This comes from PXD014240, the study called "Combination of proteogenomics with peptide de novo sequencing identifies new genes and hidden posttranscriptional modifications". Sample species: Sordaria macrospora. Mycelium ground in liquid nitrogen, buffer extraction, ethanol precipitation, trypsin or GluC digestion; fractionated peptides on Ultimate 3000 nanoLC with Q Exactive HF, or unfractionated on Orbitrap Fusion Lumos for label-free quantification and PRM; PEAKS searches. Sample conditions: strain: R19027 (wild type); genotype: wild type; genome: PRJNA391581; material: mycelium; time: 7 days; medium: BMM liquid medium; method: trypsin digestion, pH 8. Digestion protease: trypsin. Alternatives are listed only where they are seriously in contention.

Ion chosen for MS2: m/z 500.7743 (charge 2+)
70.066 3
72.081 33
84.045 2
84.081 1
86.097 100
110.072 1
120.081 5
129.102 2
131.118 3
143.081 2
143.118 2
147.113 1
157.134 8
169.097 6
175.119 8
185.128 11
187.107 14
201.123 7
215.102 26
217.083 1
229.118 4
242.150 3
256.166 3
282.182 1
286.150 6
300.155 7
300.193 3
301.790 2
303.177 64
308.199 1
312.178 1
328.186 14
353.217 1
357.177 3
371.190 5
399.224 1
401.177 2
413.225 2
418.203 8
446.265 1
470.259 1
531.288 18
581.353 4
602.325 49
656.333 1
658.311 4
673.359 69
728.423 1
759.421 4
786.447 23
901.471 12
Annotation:
y(1) +R 175.119
y(2) +Q 303.177
y(3) +D 418.203
y(4) +L 531.288
y(5) +A 602.325
y(6) +A 673.359
y(7) +I 786.447
y(8) +D 901.471
b(2) +VD 215.102
b(3) +I 328.186
b(4) +A 399.224
b(5) +A 470.259
y(2)-NH3 286.150
y(3)-NH3 401.177
y(6)-NH3 656.333
a(2) 187.107
a(3) 300.193
int. AA 143.081
int. IA-CO 157.134
int. IA 185.128
int. DI-CO 201.123
int. DI 229.118
int. IAA 256.166
int. DIA 300.155
int. LDQ 357.177
int. DIAA 371.190
immonium V 72.081
immonium Q-NH3 84.045
immonium L/I 86.097
Putative IDs:
- VDIAALDQR (very high)
Mods: none; Cleavages seen: 8 of 8; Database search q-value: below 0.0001; Protein: Pep3/Vps18/deep orange domain-containing protein (SMACR_05357, A0A8S8ZDY3); Location: 854-862; Protein's organism: Sordaria macrospora; Order taken from the database: none
Likely co-fragmented peptide: RQQMNIFGVIHR (3+), giving y(2) 312.178, b(3) 413.225, y(5) 581.353, b(5) 658.311, y(6) 728.423